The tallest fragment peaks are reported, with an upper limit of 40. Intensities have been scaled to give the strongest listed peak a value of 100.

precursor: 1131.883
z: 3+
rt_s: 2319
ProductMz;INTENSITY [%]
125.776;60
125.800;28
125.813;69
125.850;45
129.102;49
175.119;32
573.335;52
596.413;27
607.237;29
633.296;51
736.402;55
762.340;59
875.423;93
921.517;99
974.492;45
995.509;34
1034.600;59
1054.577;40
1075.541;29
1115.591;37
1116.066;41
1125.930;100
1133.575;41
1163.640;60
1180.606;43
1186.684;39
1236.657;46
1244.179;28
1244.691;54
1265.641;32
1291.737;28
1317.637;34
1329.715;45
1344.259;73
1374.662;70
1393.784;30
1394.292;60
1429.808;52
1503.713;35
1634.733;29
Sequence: AKILGIDLGTTNSC(pam)MAVMEGGQGTVLENSEGAR
Estimated confidence: doubtful, 30%
Competing matches: none close
Observed mass: 3392.627 Da
Annotation: 175.12: y1 | 596.41: b6 | 633.30: y6 | 762.34: y7 | 875.42: y8 | 974.49: y9 | 1075.54: y10 | 1317.64: y13 | 1374.66: y14 | 1503.71: y15 | 1634.73: y16

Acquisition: Sample species: Akkermansia muciniphila ATCC BAA-835. Digestion of the proteins employed trypsin. Fragment spectra were generated by HCD and measured on Orbitrap Exploris 480.